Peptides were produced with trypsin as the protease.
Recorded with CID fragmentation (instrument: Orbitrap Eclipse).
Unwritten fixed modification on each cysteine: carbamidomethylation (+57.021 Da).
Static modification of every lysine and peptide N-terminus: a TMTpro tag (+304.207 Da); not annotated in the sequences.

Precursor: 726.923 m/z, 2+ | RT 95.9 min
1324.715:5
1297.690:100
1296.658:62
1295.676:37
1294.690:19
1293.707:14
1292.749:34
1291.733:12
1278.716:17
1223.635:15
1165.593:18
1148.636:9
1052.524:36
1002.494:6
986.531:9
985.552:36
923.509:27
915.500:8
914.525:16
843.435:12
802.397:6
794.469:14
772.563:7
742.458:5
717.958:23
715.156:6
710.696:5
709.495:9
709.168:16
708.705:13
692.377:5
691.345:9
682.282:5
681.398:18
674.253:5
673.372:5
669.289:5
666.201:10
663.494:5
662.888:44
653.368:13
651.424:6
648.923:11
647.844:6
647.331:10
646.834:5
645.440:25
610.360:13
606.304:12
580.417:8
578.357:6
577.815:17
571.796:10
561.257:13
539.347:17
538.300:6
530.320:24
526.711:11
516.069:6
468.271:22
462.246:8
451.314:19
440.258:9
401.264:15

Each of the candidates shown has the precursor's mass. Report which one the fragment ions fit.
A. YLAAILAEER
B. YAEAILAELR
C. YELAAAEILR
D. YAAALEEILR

Option D: YAAALEEILR. Matched b and y ions stand at 3 for A, 4 for B, 6 for C and 10 for D.

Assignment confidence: confident
Peak identities: 530.320 y4; 914.525 y8; 985.552 y9; 468.271 b1; 610.360 b3; 681.398 b4; 794.469 b5; 923.509 b6; 1052.524 b7; 1165.593 b8; 1278.716 b9